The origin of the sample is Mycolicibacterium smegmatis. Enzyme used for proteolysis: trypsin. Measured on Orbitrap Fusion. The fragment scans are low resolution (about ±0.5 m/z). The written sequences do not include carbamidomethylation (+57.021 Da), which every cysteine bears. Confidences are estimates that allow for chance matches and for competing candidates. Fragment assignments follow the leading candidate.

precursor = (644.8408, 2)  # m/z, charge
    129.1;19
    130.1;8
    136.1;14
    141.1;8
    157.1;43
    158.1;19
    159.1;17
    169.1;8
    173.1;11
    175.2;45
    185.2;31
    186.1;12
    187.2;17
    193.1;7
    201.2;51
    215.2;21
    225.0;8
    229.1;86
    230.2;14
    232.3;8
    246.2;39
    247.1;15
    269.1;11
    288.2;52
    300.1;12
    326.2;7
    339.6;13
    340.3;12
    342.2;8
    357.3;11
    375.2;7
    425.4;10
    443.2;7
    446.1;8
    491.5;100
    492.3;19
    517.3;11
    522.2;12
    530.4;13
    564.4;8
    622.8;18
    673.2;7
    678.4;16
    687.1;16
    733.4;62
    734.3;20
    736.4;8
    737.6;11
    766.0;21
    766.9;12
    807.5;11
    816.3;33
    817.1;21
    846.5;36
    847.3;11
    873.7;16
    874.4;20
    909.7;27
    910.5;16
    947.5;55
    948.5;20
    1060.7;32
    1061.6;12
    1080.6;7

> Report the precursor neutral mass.
Multiplying (m/z − 1.00728) by 2 gives a neutral mass of 1287.667 Da.

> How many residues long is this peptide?
11 residues in total.

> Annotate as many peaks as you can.
175.2 y1, 201.2 a2, 229.1 b2, 288.2 y2, 342.2 b3, 425.4 b4-H2O, 443.2 b4, 517.3 y4, 733.4 y6, 734.3 y6 isotope, 846.5 y7, 847.3 y7 isotope, 947.5 y8, 948.5 y8 isotope, 1060.7 y9, 1061.6 y9 isotope

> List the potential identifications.
VEITLSENDIR, probability 99%

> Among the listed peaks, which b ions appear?
b2, b3 and b4.

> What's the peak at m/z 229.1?
At m/z 229.1: b2, corresponding to the first 2 residues (VE), charge 1+.